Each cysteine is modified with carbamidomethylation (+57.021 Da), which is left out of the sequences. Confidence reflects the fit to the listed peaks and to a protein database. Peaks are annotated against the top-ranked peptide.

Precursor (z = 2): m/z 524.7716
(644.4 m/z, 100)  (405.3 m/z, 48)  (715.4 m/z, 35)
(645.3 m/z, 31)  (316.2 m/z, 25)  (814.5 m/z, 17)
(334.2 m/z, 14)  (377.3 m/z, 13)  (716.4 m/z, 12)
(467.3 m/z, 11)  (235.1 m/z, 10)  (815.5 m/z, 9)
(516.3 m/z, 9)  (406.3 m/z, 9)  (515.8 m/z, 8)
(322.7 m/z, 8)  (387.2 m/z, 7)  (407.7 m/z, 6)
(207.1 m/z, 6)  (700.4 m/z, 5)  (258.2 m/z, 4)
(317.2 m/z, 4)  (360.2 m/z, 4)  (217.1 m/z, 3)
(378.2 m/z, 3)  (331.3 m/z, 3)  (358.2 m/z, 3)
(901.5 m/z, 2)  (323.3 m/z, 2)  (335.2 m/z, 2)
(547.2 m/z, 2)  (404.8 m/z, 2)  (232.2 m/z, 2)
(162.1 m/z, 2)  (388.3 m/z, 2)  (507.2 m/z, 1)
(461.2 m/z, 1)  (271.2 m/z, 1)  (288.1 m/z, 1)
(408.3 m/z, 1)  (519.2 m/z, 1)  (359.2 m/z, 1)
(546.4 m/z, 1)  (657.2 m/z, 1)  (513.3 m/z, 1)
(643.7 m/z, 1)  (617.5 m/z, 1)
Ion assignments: y6+ (644.4), b4+ (405.3), y7+ (715.4), y6+ M+1 (645.3), b3-H2O+ (316.2), y8+ (814.5), b3+ (334.2), a4+ (377.3), y7+ M+1 (716.4), b2+ (235.1), y8+ M+1 (815.5), b4+ M+1 (406.3), p-H2O++ (515.8), y6++ (322.7), b4-H2O+ (387.2), y8++ (407.7), a2+ (207.1), b7-H2O+ (700.4), b2-H2O+ (217.1), y3+ (331.3), y7++ (358.2), y9+ (901.5), y5+ (547.2), y2+ (232.2), b4-H2O+ M+1 (388.3)
Match: FSVAPSEVGR
How sure: 99%
Modified residues: none | Formula: C46H73N13O15 | Intensity explained: 87% | Taxon: Prymnesium parvum | Observed mass: 1047.529 Da | Residues whose order the peaks leave open: S6-E7, G9-R10

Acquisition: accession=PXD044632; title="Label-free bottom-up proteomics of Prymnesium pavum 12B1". The sample was sourced from Prymnesium parvum. Recorded for this sample: strain: 12B1; material: lyophilized cell pellet; extract: tryptic peptides (urea/SDS lysate). Digested with trypsin. Mass spectrometer Orbitrap Fusion, fragmentation CID. MS2 resolution: low (0.5 m/z tolerance).